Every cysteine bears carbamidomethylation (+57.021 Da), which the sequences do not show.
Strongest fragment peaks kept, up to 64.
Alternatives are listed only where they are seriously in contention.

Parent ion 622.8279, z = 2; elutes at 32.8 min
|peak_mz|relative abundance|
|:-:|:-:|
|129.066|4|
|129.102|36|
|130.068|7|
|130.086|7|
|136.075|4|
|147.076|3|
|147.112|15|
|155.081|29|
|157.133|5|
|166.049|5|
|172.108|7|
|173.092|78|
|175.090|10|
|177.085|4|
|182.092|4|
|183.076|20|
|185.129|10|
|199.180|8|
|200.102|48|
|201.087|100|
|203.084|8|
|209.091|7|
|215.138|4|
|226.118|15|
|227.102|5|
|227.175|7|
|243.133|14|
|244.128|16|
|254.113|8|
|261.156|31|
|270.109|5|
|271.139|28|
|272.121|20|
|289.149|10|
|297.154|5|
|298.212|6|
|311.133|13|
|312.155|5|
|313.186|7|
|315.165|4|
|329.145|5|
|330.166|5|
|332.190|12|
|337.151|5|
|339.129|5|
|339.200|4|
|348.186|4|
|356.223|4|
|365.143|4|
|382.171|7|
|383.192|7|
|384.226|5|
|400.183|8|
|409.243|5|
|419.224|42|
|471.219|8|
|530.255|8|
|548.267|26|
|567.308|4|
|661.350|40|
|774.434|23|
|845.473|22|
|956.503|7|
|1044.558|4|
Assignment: AEAQAIIESANK
Probability correct: 0.99
PTMs: none
Calculated mass: 1243.6408 Da
Protein's organism: Proteus mirabilis
Precursor neutral mass: 1243.641 Da
Peak annotations:
y1-H2O 129.102
y1-NH3 130.086
y1 147.112
internal-AI-CO 157.133
internal-AQ-CO 172.108
a2 173.092
b2-H2O 183.076
internal-AI 185.129
internal-II-CO 199.180
internal-AQ 200.102
b2 201.087
internal-IE-CO 215.138
internal-II 227.175
internal-IE 243.133
a3 244.128
b3-H2O 254.113
y2 261.156
internal-AQA 271.139
b3 272.121
internal-AII 298.212
internal-EAQ-H2O 311.133
internal-IES-H2O 312.155
internal-QAI 313.186
y3-NH3 315.165
internal-EAQ 329.145
internal-IES 330.166
y3 332.190
b4-H2O 382.171
internal-AQAI 384.226
b4 400.183
y4 419.224
b5 471.219
y5-H2O 530.255
y5 548.267
y6 661.350
y7 774.434
y8 845.473
y9-NH3 956.503
y10 1044.558

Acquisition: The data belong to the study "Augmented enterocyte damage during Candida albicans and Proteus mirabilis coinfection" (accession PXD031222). The study covers Candida albicans and Proteus mirabilis HI4320. Sample conditions: strain: HI4320; medium: KBM cell culture medium; treatment: none (unconditioned medium); time: 5 h. Cleavage enzyme: trypsin. Spectra were acquired on Q Exactive HF.